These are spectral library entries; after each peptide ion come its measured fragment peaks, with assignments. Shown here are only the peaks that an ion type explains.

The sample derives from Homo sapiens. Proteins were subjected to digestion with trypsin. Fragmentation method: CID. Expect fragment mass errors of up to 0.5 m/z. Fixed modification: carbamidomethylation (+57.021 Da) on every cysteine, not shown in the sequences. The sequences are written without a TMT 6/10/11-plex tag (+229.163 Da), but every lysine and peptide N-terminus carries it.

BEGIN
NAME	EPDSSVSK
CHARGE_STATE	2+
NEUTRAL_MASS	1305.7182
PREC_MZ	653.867
#m/z (Th)|I|Ion
331.11|28|a1
359.16|62|b1
360.16|6|b1+i
376.16|8|y1
463.22|17|y2
464.21|4|y2+i
474.55|3|y7^2
562.15|6|y3
571.15|70|b3
572.20|12|b3+i
632.29|2|y4-NH3
644.91|15|precursor-H2O^2
649.41|2|y4
718.30|3|y5-H2O
736.29|85|y5
737.44|16|y5+i
745.20|4|b5
844.28|7|b6
851.46|3|y6
948.32|100|y7
949.25|29|y7+i
END
Estimated probability: 0.99

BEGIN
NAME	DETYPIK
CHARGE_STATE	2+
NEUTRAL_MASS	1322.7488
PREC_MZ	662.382
#m/z (Th)|I|Ion
345.10|36|b1
359.09|12|y1-NH3
376.16|44|y1
474.12|33|b2
575.16|38|b3
586.35|100|y3
587.34|13|y3+i
653.14|50|precursor-H2O^2
710.16|19|a4
738.19|57|b4
749.36|22|y4
979.32|26|y6
END
Estimated probability: 0.99

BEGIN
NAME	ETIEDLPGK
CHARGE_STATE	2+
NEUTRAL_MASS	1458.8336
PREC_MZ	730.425
#m/z (Th)|I|Ion
331.21|4|a1
359.07|13|b1
376.26|12|y1
416.26|3|y2-NH3
432.07|4|a2
433.14|5|y2
460.07|9|b2
530.17|63|y3
573.18|12|b3
643.47|100|y4
702.23|17|b4
721.40|20|precursor-H2O^2
758.36|13|y5
887.35|11|y6
888.35|6|y6+i
930.29|27|b6
931.20|11|b6+i
1000.43|7|y7
1101.45|10|y8
1102.37|6|y8+i
END
Estimated probability: 0.99

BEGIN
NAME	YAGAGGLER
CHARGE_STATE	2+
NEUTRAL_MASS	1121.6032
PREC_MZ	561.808
#m/z (Th)|I|Ion
175.20|29|y1
365.26|28|a1
393.14|51|b1
400.14|7|y3-NH3
436.24|9|a2
464.19|35|b2
521.19|17|b3
531.12|18|y5
552.89|82|precursor-H2O^2
592.34|22|b4
593.41|7|b4+i
602.38|14|y6
649.39|14|b5
659.23|52|y7
706.31|69|b6
707.31|23|b6+i
730.33|78|y8
731.36|13|y8+i
791.41|7|a7
819.46|63|b7
820.42|10|b7+i
948.46|100|b8
949.62|31|b8+i
END
Estimated probability: 0.99

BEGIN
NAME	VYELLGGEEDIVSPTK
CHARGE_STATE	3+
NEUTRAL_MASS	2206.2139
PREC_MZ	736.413
#m/z (Th)|I|Ion
376.30|11|y1
546.08|10|b8^2
574.35|78|y3
575.30|27|y3+i
621.24|6|b3
624.00|10|y9^2
661.34|60|y4
662.46|29|y4+i
667.78|21|b10^2
724.74|79|b11^2
760.41|30|y5
761.37|12|y5+i
774.28|100|b12^2
817.84|88|b13^2
847.47|18|b5
848.64|7|b5+i
961.47|6|b7
1334.76|10|b10
1335.71|8|b10+i
END
Estimated probability: 0.99